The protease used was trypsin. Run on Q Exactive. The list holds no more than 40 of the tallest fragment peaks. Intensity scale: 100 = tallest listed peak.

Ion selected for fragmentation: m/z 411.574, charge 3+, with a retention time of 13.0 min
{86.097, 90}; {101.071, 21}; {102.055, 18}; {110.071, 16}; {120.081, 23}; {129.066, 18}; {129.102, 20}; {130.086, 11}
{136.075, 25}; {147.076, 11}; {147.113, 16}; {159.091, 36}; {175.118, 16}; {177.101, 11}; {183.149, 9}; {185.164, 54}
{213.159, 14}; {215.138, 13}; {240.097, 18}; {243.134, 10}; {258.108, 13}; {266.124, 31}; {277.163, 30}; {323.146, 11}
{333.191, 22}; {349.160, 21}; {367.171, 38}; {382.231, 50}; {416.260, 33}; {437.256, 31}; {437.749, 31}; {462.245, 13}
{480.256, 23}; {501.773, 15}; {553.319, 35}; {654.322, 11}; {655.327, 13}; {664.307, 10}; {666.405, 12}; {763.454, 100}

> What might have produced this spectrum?
VLEQPLHGALR (99%)

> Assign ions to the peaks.
175.12  y1
416.26  y4
553.32  y5
277.16  y5 2+
666.41  y6
763.45  y7
382.23  y7 2+
213.16  b2
501.77  y9-H2O 2+
185.16  a2
129.07  internal GA
215.14  internal LE-CO
240.10  internal EQ-H2O
243.13  internal LE
258.11  internal EQ
266.12  internal HGA
86.10  immonium L/I
101.07  immonium Q
102.06  immonium E
110.07  immonium H

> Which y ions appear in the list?
y1, y4, y5, y6 and y7.